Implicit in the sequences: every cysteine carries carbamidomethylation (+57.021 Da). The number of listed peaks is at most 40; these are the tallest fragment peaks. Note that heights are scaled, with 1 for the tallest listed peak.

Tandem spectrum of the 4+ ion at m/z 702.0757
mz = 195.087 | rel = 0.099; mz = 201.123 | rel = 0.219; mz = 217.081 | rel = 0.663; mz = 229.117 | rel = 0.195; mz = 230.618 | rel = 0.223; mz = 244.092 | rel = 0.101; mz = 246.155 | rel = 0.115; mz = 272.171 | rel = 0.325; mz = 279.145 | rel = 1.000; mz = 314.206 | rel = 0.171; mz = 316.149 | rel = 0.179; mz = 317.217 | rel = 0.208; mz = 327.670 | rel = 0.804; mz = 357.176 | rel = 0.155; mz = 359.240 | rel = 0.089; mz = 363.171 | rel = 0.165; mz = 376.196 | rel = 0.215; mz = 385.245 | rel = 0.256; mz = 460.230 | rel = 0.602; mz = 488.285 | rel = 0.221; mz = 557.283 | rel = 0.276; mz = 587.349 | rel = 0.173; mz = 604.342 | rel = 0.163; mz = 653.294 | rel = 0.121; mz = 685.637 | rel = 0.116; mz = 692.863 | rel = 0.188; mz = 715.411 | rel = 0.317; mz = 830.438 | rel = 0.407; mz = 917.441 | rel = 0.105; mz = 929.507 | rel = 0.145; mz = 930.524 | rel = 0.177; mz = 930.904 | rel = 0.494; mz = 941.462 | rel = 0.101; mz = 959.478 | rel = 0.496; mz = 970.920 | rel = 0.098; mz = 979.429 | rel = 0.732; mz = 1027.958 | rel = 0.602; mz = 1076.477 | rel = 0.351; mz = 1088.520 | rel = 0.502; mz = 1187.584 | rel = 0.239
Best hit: GHPAPPPPPPPQEEEEEERGECLAR
Match confidence: fairly confident, 90%
Lower-ranked matches: none close
PTMs: only the fixed ones; Mass error: -3.1 ppm; Bond coverage: 10 of 24; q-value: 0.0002; Species: Mus musculus
Explained peaks: 279.145 is b6++; 327.670 is b7++; 979.429 is y16++; 460.230 is b5; 1027.958 is y17++; 930.904 is y15++; 830.438 is b9-H2O; 1076.477 is y18++; 557.283 is b6; 230.618 is b5++; 376.196 is b8++; 316.149 is y5-NH3++; 363.171 is b4; 653.294 is y16+++; 685.637 is y17+++; 246.155 is y2; 195.087 is b2; 970.920 is y16-NH3++; 359.240 is y3

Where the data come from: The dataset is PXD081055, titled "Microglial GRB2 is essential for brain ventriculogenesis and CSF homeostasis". The origin of the sample is Mus musculus. Experimental condition: material: whole brain; genotype: microglia-specific Grb2 knockout (Cx3cr1-Cre Grb2 fl/fl); health: hydrocephalus. Cleavage enzyme: trypsin. MS instrument: Q Exactive Plus | fragmentation: HCD.